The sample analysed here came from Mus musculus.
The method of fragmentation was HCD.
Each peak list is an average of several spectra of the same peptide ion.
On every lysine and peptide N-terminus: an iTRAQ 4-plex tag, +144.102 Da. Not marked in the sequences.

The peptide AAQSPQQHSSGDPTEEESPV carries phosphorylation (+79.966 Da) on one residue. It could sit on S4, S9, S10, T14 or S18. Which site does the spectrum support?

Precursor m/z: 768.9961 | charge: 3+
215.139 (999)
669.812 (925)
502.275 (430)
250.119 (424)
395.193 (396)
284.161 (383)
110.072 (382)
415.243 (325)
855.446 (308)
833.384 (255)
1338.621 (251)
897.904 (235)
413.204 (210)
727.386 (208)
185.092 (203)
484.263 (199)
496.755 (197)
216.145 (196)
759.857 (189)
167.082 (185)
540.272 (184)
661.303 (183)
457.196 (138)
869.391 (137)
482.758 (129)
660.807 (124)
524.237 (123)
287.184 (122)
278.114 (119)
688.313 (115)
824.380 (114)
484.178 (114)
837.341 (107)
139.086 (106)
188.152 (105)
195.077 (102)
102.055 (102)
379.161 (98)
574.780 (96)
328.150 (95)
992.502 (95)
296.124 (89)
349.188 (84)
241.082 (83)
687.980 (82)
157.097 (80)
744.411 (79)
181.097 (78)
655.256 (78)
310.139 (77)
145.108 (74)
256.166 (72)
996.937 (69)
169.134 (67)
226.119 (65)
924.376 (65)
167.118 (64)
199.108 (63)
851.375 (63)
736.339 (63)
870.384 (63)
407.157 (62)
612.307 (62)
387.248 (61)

S18 is the site: AAQSPQQHSSGDPTEEES(+79.97)PV. Compatible with b15(2+) at 833.384 and b16(2+) at 897.904: S18. Not compatible: T14. The assignment to S18 agrees with b12(2+) at 669.812, b15(2+) at 833.384 and b12 at 1338.621, while the assignment to S10 does not. Judged by b12(2+) at 669.812, b15(2+) at 833.384 and b12 at 1338.621, the fit is to S18 and not to S9.

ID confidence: high
Fragment annotation: Imm-E at 102.055; Imm-H at 110.072; cleaved tag at 145.108; internal SP-28 at 157.097; internal SP-18 at 167.082; internal PT-18 at 181.097; internal SP at 185.092; a1 at 188.152; internal PT at 199.108; y2 at 215.139; b1 at 216.145; internal PQ at 226.119; y3-98 at 284.161; b2 at 287.184; internal PTE-18 at 310.139; internal PTE at 328.150; a3 at 387.248; y4-98 at 413.204; b3 at 415.243; internal PTEE at 457.196; b4-18 at 484.263; b8(2+) at 496.755; b4 at 502.275; b9(2+) at 540.272; b10-18(2+) at 574.780; b12-18(2+) at 660.807; b12-17(2+) at 661.303; b12(2+) at 669.812; b6 at 727.386; precursor-98(3+) at 736.339; b14-18(2+) at 759.857; b15-18(2+) at 824.380; b15(2+) at 833.384; b7 at 855.446; y8-98 at 869.391; y8-98+i at 870.384; b16(2+) at 897.904; b8 at 992.502; b18-98(2+) at 996.937; b12 at 1338.621